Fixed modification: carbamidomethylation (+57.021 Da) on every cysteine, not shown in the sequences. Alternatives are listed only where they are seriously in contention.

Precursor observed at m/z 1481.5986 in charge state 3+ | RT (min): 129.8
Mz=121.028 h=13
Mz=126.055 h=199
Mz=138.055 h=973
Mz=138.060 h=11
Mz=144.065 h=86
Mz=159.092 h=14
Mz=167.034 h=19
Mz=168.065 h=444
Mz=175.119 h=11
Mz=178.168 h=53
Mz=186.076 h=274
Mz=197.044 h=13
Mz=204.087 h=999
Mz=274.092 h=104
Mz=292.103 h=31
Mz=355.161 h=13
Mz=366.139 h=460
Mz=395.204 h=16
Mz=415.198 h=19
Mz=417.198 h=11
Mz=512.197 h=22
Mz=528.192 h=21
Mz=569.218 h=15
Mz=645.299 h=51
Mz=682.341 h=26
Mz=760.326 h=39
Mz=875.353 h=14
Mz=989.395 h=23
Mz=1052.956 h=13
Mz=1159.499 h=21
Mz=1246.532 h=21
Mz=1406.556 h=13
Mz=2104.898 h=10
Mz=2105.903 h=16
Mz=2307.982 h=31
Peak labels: 175.119 = y1 +R, 395.204 = y3 +GY, 645.299 = y5 +SY, 760.326 = y6 +D, 875.353 = y7 +D, 989.395 = y8 +N, 1159.499 = y10 +GL, 1246.532 = y11 +S, 1406.556 = y12 +C, 415.198 = b3 +LDW, 138.055 = oxonium HexNAc fragment, 144.065 = oxonium HexNAc fragment, 168.065 = oxonium HexNAc-2H2O, 186.076 = oxonium HexNAc-H2O, 204.087 = oxonium HexNAc, 366.139 = oxonium HexHexNAc, 512.197 = oxonium HexHexNAcFuc, 528.192 = oxonium Hex2HexNAc, 1052.956 = Y0++, 2104.898 = Y0, 2307.982 = Y1, 159.092 = W immonium, 2105.903 = Y0 isotope
Call: LDWLGNCSGLNDDSYGYR, glycosylated (about 2337 Da of glycan, composition uncertain), taking the precursor as the M+1 isotope peak, probability 90%

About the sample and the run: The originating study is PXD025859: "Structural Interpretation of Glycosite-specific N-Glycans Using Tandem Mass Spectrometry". Sample details: organism: Mus musculus; material: brain; treatment: untreated; extract: C18 desalting, MAX then HILIC glycopeptide enrichment. Enzymatic digestion was performed using trypsin. Data were collected with HCD fragmentation on Orbitrap Fusion Lumos.